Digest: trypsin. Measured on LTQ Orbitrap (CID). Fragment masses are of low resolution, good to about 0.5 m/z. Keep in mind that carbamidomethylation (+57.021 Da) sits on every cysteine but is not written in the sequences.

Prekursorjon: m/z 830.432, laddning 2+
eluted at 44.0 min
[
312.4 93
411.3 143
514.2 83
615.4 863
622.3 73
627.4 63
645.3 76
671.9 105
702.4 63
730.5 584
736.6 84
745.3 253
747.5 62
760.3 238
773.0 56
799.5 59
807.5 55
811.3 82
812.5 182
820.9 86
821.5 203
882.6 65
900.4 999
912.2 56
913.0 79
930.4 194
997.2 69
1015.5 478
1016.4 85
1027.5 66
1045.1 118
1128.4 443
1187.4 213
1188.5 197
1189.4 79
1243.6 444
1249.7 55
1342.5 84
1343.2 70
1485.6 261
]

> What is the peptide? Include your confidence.
GIFVDLDGIDGFVHR - 99%

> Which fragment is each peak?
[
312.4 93 y2
411.3 143 y3
514.2 83 b5-H2O
615.4 863 y5
622.3 73 y11^2+
627.4 63 b6-H2O
645.3 76 b6
671.9 105 y12^2+
702.4 63 ?
730.5 584 y6
736.6 84 y13-H2O^2+
745.3 253 y13^2+
747.5 62 ?
760.3 238 b7
773.0 56 ?
799.5 59 b8-H2O
807.5 55 ?
811.3 82 ?
812.5 182 ?
820.9 86 ?
821.5 203 precursor-H2O^2+
882.6 65 y8-H2O
900.4 999 y8
912.2 56 ?
913.0 79 ?
930.4 194 b9
997.2 69 y9-H2O
1015.5 478 y9
1016.4 85 y9 iso1
1027.5 66 b10-H2O
1045.1 118 ?
1128.4 443 y10
1187.4 213 ?
1188.5 197 ?
1189.4 79 ?
1243.6 444 y11
1249.7 55 b12
1342.5 84 y12
1343.2 70 ?
1485.6 261 b14
]